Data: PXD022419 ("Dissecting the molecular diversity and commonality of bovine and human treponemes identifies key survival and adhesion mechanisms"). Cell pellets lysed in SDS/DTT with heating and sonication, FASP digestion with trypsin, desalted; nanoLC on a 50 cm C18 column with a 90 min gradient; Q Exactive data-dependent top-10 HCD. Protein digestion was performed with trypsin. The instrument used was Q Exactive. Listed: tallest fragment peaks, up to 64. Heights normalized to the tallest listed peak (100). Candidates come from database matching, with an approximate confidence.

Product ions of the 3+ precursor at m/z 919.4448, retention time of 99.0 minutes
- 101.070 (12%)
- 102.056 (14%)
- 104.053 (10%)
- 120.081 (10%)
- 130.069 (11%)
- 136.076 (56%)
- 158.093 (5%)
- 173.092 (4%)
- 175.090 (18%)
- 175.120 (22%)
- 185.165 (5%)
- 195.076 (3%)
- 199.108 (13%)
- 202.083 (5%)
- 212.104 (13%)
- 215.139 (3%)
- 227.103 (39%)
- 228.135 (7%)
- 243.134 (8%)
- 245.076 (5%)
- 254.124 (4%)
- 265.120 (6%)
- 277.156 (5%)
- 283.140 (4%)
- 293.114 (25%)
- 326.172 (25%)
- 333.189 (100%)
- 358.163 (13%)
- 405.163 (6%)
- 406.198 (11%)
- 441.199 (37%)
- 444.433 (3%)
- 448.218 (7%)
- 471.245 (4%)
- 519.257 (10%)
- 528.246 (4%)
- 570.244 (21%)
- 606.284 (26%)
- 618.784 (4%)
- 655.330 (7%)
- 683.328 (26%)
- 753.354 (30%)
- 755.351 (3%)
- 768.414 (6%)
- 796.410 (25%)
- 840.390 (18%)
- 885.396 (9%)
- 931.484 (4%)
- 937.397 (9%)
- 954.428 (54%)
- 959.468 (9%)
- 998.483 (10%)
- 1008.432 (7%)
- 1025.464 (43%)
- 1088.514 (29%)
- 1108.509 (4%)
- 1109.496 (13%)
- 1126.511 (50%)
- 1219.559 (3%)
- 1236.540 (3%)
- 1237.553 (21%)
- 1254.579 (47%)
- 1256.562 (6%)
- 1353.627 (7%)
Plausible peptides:
1) MAPEVDELLYELVQTANSFSADGTR (99%)
Molecular formula: C119H186N30O43S
Explained intensity: 86%
Backbone bonds with an ion: 15 of 24
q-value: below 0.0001
Precursor neutral mass: 2755.313 Da
Order not fixed by the main ion series: M1-V5, D6-L8, Y10-L12, G23-T24
Labelled peaks:
- 101.070 (12%) <imm Q>
- 102.056 (14%) <imm E>
- 104.053 (10%) <imm M>
- 120.081 (10%) <imm F>
- 130.069 (11%) <?>
- 136.076 (56%) <imm Y>
- 158.093 (5%) <y1-NH3>
- 173.092 (4%) <int(TA)>
- 175.090 (18%) <a2>
- 175.120 (22%) <y1>
- 185.165 (5%) <?>
- 195.076 (3%) <?>
- 199.108 (13%) <int(PE-CO)>
- 202.083 (5%) <int(NS)>
- 212.104 (13%) <?>
- 215.139 (3%) <int(EL-CO)>
- 227.103 (39%) <int(PE)>
- 228.135 (7%) <int(VQ)>
- 243.134 (8%) <int(EL)>
- 245.076 (5%) <int(DE)>
- 254.124 (4%) <?>
- 265.120 (6%) <int(YE-CO)>
- 277.156 (5%) <int(LY)>
- 283.140 (4%) <?>
- 293.114 (25%) <int(YE)>
- 326.172 (25%) <int(PEV)>
- 333.189 (100%) <y3>
- 358.163 (13%) <int(DEL)>
- 405.163 (6%) <?>
- 406.198 (11%) <int(LYE)>
- 441.199 (37%) <int(PEVD)>
- 444.433 (3%) <?>
- 448.218 (7%) <y4>
- 471.245 (4%) <int(DELL)>
- 519.257 (10%) <y5>
- 528.246 (4%) <b5>
- 570.244 (21%) <int(PEVDE)>
- 606.284 (26%) <y6>
- 618.784 (4%) <y12-H2O++>
- 655.330 (7%) <?>
- 683.328 (26%) <int(PEVDEL)>
- 753.354 (30%) <y7>
- 755.351 (3%) <?>
- 768.414 (6%) <?>
- 796.410 (25%) <?>
- 840.390 (18%) <y8>
- 885.396 (9%) <b8>
- 931.484 (4%) <?>
- 937.397 (9%) <y9-NH3>
- 954.428 (54%) <y9>
- 959.468 (9%) <?>
- 998.483 (10%) <b9>
- 1008.432 (7%) <y10-NH3>
- 1025.464 (43%) <y10>
- 1088.514 (29%) <?>
- 1108.509 (4%) <y11-H2O>
- 1109.496 (13%) <y11-NH3>
- 1126.511 (50%) <y11>
- 1219.559 (3%) <?>
- 1236.540 (3%) <y12-H2O>
- 1237.553 (21%) <y12-NH3>
- 1254.579 (47%) <y12>
- 1256.562 (6%) <?>
- 1353.627 (7%) <y13>